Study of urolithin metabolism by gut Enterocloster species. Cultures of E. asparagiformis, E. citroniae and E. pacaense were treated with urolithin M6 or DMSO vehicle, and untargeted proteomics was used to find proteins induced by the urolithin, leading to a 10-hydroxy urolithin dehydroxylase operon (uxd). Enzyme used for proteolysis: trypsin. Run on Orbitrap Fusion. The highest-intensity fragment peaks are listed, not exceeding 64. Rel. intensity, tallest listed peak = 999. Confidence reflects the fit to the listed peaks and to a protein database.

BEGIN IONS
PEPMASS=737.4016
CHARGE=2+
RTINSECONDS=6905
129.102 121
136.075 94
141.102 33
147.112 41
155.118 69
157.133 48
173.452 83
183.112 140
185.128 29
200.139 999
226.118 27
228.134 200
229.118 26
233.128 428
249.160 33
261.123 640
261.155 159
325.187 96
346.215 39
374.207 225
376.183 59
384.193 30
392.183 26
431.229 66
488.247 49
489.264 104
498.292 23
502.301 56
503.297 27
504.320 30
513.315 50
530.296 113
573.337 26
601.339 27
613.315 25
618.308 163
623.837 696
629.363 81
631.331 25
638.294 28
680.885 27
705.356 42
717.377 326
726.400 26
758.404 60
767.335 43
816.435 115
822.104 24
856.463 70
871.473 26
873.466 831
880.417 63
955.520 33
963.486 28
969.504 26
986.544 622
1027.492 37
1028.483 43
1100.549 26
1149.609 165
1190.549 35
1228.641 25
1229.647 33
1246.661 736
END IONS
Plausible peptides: {"NLPYIGVVELDNK": 0.99}
Precursor error: +0.8 ppm; Explained intensity: 84%; Bond coverage: 11 of 12; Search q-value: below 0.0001; Source protein: Hypoxanthine phosphoribosyltransferase (hpt, A0ABV1D3M4); Protein positions: 165-177; Protein's organism: Enterocloster hominis; Precursor neutral mass: 1472.789 Da; Order taken from the database: N1-L2
Peak labels: a2 (200.139), y8 (873.466), y11 (1246.661), y11²⁺ (623.837), int PY (261.123), y9 (986.544), int PY-CO (233.128), y6 (717.377), int LPY (374.207), b2 (228.134), y10 (1149.609), y5 (618.308), y2 (261.155), y1-H2O (129.102), y7 (816.435), int PYIGV (530.296), y4 (489.264), b3 (325.187), imm. Y (136.075), int PYIGVV (629.363), int PYIG (431.229), y3 (376.183), b4 (488.247), y1 (147.112), y11-NH3 (1229.647), b5 (601.339), a5 (573.337), int VE (229.118), y11-H2O (1228.641)